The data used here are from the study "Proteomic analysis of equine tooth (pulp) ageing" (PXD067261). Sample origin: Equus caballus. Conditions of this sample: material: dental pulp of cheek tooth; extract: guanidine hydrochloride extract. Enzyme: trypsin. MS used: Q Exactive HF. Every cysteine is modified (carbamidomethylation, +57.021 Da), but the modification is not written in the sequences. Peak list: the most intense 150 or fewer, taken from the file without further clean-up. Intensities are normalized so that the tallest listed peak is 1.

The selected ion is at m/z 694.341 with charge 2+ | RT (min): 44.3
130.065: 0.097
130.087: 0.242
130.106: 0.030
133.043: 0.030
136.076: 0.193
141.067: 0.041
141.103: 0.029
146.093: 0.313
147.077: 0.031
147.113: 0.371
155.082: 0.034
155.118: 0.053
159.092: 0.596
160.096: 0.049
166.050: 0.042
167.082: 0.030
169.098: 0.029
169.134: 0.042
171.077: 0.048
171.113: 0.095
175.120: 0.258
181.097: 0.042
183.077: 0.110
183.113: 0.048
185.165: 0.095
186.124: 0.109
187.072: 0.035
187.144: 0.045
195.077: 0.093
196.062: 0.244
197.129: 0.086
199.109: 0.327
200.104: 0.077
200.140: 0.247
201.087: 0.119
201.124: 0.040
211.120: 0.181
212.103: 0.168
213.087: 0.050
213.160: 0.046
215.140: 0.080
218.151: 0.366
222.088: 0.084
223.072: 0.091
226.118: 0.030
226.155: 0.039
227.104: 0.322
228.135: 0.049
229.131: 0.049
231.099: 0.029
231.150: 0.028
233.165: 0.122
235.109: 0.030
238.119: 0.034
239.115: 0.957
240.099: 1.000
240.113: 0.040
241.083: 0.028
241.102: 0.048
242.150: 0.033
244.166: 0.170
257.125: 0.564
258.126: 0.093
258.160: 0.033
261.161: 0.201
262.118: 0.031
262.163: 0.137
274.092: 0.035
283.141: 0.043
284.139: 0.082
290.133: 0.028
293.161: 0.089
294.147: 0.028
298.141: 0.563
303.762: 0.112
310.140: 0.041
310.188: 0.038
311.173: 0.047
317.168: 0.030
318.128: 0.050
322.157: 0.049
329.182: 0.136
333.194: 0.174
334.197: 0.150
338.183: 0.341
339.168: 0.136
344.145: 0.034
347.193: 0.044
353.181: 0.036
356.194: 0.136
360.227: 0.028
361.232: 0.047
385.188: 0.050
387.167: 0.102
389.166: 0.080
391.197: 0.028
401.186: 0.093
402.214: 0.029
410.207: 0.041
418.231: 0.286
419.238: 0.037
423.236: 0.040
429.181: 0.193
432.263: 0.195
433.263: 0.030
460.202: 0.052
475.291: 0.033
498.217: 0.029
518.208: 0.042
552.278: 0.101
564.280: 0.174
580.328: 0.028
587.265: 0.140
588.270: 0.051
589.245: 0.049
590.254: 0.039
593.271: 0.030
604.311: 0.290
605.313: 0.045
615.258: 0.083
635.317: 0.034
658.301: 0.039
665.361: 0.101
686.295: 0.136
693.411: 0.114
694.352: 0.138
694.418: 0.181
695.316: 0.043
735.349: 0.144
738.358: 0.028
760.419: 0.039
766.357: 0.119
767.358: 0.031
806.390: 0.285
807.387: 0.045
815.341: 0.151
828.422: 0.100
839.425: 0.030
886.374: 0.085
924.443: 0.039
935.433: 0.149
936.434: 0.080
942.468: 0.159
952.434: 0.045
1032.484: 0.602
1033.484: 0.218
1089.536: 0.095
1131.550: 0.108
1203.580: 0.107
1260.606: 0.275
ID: QQVPEAMWAEAK - 99%
Monoisotopic mass: 1386.6602 Da; Protein: Nestin (NES, F6YXF3); Location: 479-490; Organism: Equus caballus; Measured neutral mass: 1386.667 Da; Order not fixed by the main ion series: none
Peaks accounted for: 240.099 [b2-NH3], 239.115 [b2-H2O], 1032.484 [y9], 159.092 [immonium W], 257.125 [b2], 298.141 [int PEA], 147.113 [y1], 218.151 [y2], 338.183 [b3-H2O], 199.109 [int PE-CO], 227.104 [int PE], 604.311 [y5], 418.231 [y4], 806.390 [y7], 200.140 [y2-H2O], 130.087 [y1-NH3], 1033.484 [y9 isotope], 429.181 [int PEAM], 564.280 [b5-H2O], 935.433 [y8], 735.349 [y6], 356.194 [b3], 686.295 [int PEAMWA], 339.168 [b3-NH3], 329.182 [y3-H2O], 766.357 [b7-H2O], 201.087 [int EA], 183.077 [int EA-H2O], 1131.550 [y10], 387.167 [int WAE], 258.126 [int WA], 197.129 [int VP], 615.258 [int PEAMW], 389.166 [int AMW], 936.434 [y8 isotope], 460.202 [int AMWA], 318.128 [int MW], 229.131 [a2], 160.096 [immonium W isotope], 228.135 [int QV], 241.102 [b2-NH3 isotope], 605.313 [y5 isotope], 807.387 [y7 isotope], 952.434 [b8-H2O], 347.193 [y3], 518.208 [int EAMW], 169.134 [int VP-CO], 201.124 [y2-NH3], 419.238 [y4 isotope], 635.317 [b6-H2O], 767.358 [b7-H2O isotope], 290.133 [int MW-CO]
Likely co-fragmented peptide: KGNFNYIEFTR (2+, m/z 694.86): 175.120 [y1], 186.124 [b2], 423.236 [y3], 552.278 [y4], 665.361 [y5], 828.422 [y6], 942.468 [y7], 1089.536 [y8], 1203.580 [y9], 1260.606 [y10]